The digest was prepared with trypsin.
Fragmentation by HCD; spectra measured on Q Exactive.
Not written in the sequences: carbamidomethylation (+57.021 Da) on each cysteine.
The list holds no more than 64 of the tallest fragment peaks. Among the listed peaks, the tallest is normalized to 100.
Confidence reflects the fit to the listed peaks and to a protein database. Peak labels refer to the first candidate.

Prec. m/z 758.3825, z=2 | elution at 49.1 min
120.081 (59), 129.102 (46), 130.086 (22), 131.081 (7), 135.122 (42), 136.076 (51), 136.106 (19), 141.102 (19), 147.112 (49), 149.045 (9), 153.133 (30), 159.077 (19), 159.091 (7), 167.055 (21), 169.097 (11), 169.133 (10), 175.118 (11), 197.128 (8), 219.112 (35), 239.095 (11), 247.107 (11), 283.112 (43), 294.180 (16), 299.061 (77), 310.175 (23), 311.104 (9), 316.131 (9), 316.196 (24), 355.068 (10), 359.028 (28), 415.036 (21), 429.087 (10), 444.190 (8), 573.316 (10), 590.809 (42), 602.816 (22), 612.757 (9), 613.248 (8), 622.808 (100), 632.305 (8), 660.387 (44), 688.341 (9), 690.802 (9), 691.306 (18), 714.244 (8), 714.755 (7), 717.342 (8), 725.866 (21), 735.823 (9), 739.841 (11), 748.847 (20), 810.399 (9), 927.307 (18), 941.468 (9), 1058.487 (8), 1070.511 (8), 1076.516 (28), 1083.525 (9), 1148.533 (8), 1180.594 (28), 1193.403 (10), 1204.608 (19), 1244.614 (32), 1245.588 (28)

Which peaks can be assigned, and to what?
  153.13 y1 +K[+6.0201]
  573.32 y4 +CFI
  688.34 y5 +D
  1076.52 y8 +M[+15.9949]QL
  1244.61 y10 +PA
  622.81 y10++
  159.08 b2 +SA
  135.12 y1-H2O
  136.11 y1-NH3
  590.81 y10-CH4SO++
  131.08 a2
  316.13 int. PAM[+15.9949]
  444.19 int. PAM[+15.9949]Q
  120.08 imm(F)

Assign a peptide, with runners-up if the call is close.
{"SAIPAM[+15.9949]QLDCFIK[+6.0201]": "99%"}

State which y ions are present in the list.
y1, y4, y5, y8 and y10.